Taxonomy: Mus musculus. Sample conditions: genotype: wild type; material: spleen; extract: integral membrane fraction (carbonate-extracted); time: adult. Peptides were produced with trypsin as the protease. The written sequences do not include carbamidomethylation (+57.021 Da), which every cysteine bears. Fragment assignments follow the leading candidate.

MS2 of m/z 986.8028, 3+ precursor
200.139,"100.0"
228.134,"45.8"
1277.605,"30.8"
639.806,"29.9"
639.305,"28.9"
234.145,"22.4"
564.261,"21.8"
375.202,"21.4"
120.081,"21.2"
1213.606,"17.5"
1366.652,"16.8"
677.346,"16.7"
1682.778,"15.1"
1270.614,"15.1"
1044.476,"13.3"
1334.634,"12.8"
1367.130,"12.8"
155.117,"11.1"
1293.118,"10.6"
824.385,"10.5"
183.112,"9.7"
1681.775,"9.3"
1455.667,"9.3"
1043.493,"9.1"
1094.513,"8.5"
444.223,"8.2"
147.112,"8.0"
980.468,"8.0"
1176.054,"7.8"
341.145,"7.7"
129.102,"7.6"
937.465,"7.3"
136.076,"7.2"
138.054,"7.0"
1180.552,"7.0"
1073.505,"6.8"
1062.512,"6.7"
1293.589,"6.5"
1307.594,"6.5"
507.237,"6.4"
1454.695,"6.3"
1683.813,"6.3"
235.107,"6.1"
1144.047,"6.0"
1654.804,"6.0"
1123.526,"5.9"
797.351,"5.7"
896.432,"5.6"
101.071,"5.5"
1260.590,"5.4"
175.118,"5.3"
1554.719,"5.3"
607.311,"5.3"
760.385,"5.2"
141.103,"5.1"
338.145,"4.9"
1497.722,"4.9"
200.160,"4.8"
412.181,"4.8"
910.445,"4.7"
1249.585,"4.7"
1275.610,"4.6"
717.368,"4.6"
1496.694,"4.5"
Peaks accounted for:
147.112  y1
234.145  y2
507.237  y5
564.261  y6
677.346  y7
824.385  y8
937.465  y9
1123.526  y11
1180.552  y12
1277.605  y13
639.305  y13++
980.468  y19++
228.134  b2
375.202  b3
1270.614  b10
1681.775  b14
129.102  y1-H2O
760.385  y8-CH4SO
1213.606  y13-CH4SO
1260.590  y13-NH3
444.223  b4-H2O
200.139  a2
235.107  int FS
341.145  int PGGE
412.181  int PEGQ
101.071  imm. Q
120.081  imm. F
136.076  imm. Y
639.806  y13++ iso1
1682.778  b14 iso1
Potential peptides:
* NIFSFYLNRDPEGQPGGELM[Oxidation]LGGTDSK	0.99
Modifications: oxidation on M20
Elemental formula: C129H196N34O44S
Monoisotopic mass: 2957.3865 Da
Mass error: +0.0 ppm
Backbone bonds with an ion: 14 of 26
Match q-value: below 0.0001
Observed mass: 2957.387 Da